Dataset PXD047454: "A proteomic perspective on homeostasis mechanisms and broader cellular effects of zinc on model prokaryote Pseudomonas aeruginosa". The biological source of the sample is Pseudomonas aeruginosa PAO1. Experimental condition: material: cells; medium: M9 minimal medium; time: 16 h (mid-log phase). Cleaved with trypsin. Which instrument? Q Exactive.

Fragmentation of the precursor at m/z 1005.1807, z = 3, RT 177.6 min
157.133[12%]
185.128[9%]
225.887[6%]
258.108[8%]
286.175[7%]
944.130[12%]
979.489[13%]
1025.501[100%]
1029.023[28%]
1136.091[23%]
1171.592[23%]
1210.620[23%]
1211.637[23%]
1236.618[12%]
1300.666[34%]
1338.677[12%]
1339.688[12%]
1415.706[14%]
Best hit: ALTEQEATIVAELNAVQGKPAEIGGYYR + a sodium ion in place of a proton (+21.982 Da) (site open) [tentative, 40%] / other [tentative, 60%]
Explained peaks:
1025.501 → y9
1210.620 → y11
1338.677 → y12
979.489 → y18++
1029.023 → y19++
1136.091 → y21++
185.128 → b2
286.175 → b3
157.133 → a2
258.108 → internal-EQ
1339.688 → y12 M+1